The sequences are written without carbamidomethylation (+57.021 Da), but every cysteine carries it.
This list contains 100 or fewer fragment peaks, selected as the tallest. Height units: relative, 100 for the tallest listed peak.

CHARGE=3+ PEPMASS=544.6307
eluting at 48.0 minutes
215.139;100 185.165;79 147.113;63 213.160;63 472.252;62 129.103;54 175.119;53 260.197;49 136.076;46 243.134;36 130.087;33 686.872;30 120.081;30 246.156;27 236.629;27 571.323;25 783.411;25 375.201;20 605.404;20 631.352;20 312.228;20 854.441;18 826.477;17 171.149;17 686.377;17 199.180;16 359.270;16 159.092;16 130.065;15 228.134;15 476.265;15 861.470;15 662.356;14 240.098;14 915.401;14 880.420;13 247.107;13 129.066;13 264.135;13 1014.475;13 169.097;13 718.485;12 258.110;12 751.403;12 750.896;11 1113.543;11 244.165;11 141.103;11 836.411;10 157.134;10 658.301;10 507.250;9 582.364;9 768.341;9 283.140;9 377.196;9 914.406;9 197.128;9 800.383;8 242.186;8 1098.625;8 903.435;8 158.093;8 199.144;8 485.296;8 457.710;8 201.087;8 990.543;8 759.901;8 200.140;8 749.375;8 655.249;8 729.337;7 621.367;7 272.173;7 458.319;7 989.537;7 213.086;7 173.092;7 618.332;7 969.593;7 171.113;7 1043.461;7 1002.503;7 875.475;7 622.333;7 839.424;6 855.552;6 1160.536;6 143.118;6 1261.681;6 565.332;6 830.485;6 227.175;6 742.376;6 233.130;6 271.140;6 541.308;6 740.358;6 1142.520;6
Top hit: LEQYENHLFVVLK [0.99]
PTMs: none; Theoretical neutral mass: 1630.8719 Da; Mass error: -1.0 ppm; Share of listed intensity explained: 40%; Bond coverage: 11 of 12; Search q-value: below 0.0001; Source protein: Magnesium transport protein CorA (corA, Q0RSY6); Protein positions: 133-145; Residues the ladder does not order: F9-V10
Peak assignments: 120.08 imm(F), 129.10 y(1)-18, 130.09 y(1)-17, 136.08 imm(Y), 147.11 y(1), 215.14 a(2), 242.19 y(2)-18, 243.13 b(2), 260.20 y(2), 312.23 int VVL, 359.27 y(3), 457.71 b(7)^2, 485.30 y(8)^2, 541.31 y(9)-17^2, 605.40 y(5), 622.33 y(10)-18^2, 631.35 y(10)^2, 686.38 y(11)-18^2, 686.87 y(11)-17^2, 718.49 y(6), 750.90 y(12)-18^2, 751.40 y(12)-17^2, 759.90 y(12)^2, 855.55 y(7), 914.41 b(7), 969.59 y(8), 1098.63 y(9), 1261.68 y(10)

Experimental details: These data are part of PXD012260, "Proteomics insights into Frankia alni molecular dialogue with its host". The sample under study is from Frankia alni ACN14a. Sample conditions: strain: ACN14a. Digestion: trypsin. The instrument used was Q Exactive.